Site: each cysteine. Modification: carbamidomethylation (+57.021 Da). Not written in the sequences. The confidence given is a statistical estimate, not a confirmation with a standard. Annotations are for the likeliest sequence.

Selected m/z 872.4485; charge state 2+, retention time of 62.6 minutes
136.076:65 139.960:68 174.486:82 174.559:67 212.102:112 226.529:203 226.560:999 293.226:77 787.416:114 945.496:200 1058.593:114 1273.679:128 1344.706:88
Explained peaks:
ion	m/z
y6	787.416
y8	945.496
y9	1058.593
y11	1273.679
y12	1344.706
b2	212.102
Candidates, best first: {"NPSTASQLSALQEEIR": 0.90}
Mods: none
Formula: C72H122N22O28
Precursor mass error: +1.5 ppm
Explained intensity: 33%
Bond coverage: 6 of 15
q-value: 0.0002
From protein: C-factor (FOMPIDRAFT_60839, S8FMK9)
Order not shown by the fragments: N1-P2, S3-T4, S6-Q7, S9-A10, L11-R16

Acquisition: Sample origin: Fomitopsis pinicola. Proteins were subjected to digestion with trypsin. Which instrument? Orbitrap Exploris 480.